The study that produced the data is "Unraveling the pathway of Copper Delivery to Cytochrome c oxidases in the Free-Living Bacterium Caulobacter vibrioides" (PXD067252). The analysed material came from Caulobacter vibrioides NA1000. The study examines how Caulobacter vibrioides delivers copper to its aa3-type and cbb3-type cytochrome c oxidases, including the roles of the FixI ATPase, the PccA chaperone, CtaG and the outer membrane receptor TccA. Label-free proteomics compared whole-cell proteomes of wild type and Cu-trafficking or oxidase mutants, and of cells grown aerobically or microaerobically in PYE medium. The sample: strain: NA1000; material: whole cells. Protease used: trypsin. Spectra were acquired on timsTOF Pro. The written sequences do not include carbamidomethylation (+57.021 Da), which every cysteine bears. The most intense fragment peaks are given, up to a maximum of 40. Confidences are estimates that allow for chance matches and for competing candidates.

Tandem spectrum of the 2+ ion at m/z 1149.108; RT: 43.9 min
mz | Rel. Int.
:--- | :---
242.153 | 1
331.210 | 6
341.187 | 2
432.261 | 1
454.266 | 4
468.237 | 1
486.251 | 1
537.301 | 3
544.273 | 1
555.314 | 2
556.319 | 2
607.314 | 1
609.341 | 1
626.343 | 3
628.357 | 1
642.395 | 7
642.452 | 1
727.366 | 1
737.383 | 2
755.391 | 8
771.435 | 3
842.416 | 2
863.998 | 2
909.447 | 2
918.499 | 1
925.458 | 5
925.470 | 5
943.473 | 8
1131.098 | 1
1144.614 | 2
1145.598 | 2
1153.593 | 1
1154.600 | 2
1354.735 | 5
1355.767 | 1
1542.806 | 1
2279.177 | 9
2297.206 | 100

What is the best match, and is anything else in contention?
TPAALTAESTPLPEFEPLTGVR (99%)

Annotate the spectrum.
{"242.153": "a3", "331.210": "y3", "341.187": "b4", "432.261": "y4", "454.266": "b5", "537.301": "b6-H2O", "555.314": "b6", "626.343": "b7", "642.395": "y6", "737.383": "b8-H2O", "755.391": "b8", "771.435": "y7", "842.416": "b9", "918.499": "y8", "925.458": "b10-H2O", "943.473": "b10", "1144.614": "y10", "1153.593": "b12", "1154.600": "b12 iso1", "1354.735": "y12", "1542.806": "y14", "2297.206": "p"}

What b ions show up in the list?
b4, b5, b6, b7, b8, b9, b10 and b12.

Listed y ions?
y3, y4, y6, y7, y8, y10, y12 and y14.